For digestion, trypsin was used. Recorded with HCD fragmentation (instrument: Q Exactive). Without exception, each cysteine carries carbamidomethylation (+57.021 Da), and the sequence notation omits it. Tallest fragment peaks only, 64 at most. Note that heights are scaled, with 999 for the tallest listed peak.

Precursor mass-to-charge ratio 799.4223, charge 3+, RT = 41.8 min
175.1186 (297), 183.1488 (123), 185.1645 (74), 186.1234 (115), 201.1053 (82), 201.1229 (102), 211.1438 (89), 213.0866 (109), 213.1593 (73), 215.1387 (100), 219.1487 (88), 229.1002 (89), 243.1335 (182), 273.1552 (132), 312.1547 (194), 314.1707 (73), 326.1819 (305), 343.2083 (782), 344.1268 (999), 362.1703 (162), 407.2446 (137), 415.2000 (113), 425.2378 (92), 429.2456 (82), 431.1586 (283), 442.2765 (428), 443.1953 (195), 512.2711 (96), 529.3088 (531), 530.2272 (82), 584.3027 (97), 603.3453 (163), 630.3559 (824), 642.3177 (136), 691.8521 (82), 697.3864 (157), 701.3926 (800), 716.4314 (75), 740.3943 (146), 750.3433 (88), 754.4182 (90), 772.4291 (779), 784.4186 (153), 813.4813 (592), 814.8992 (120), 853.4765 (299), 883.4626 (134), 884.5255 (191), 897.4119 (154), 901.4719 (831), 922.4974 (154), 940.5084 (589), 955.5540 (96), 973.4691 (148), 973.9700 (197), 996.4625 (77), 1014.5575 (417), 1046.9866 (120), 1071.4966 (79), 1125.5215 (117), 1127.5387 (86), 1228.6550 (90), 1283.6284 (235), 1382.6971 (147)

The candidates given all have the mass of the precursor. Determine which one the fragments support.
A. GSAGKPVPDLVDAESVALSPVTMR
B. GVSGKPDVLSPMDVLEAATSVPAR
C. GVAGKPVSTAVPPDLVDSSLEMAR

(B)
Matched ions (b and y): 2 for A, 18 for B and 1 for C.

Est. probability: 99%
Peak labels:
  175.12 y1
  343.21 y3
  442.28 y4
  529.31 y5
  630.36 y6
  701.39 y7
  772.43 y8
  901.47 y9
  1014.56 y10
  1228.66 y12
  429.25 b5
  740.39 b8
  853.48 b9
  940.51 b10
  1283.63 b13
  642.32 b13²⁺
  1382.70 b14
  691.85 b14²⁺
  326.18 y3-NH3
  754.42 y8-H2O
  883.46 y9-H2O
  922.50 b10-H2O
  185.16 int. VL-CO
  186.12 int. GK
  201.11 int. PM-CO
  201.12 int. LS
  213.09 int. PD
  213.16 int. VL
  215.14 int. LE-CO
  229.10 int. PM
  243.13 int. LE
  273.16 int. SGK
  312.15 int. PDV
  314.17 int. LEA
  344.13 int. PMD
  425.24 int. PDVL
  431.16 int. SPMD
  443.20 int. PMDV
  512.27 int. PDVLS
Apparently also in the isolation window: LPFTYKDDLRDTYPYGM(+15.99)FAAPLSEIVR (4+), giving b2 211.14, y5 603.35, y6 716.43, y7 813.48, y9 955.55